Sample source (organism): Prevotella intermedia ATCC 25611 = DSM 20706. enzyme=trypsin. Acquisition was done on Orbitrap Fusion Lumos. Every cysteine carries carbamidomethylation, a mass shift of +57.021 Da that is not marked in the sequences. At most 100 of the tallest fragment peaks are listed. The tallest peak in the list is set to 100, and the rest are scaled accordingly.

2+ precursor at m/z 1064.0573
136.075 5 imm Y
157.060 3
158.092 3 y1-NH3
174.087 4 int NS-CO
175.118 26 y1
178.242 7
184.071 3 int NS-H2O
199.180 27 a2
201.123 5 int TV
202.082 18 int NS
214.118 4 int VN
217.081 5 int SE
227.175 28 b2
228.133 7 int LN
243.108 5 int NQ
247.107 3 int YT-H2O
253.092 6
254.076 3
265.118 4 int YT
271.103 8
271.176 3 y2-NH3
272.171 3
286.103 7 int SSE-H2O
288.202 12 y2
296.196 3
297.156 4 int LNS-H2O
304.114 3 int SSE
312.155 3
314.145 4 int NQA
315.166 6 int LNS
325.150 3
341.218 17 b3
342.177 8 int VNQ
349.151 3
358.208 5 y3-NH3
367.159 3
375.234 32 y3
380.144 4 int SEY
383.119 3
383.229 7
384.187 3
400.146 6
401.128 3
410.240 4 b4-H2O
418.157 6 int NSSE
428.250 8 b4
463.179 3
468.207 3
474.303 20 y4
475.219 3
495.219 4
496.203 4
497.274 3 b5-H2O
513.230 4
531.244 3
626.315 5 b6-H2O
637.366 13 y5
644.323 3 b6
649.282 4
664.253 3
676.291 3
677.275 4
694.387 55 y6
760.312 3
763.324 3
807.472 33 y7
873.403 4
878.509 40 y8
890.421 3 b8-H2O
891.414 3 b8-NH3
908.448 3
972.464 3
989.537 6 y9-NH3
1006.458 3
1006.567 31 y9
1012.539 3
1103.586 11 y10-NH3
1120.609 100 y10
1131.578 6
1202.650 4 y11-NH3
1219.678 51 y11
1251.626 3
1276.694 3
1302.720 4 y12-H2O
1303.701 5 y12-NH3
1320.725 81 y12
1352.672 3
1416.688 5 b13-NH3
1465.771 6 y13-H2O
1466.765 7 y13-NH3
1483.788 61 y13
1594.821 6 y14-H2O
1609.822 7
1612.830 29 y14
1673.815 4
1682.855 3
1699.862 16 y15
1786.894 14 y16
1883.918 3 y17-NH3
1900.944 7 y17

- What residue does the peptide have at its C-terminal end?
  Arginine, symbol R.

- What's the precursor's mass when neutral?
  2126.100 Da, the result of (m/z minus 1.00728) times 2.

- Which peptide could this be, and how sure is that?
  LLNSSEYTVNQALGYVSLR, almost certain

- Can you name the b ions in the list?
  b2, b3, b4 and b6.

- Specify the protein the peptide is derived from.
  Cell surface protein SprA (sprA, A0A2D3L602), residues 458 to 476; the same sequence is also encoded elsewhere (other genes: 2).

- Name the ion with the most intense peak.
  The annotation at m/z 1120.609 is y10, which stands for the last 10 residues (NQALGYVSLR), charge 1+.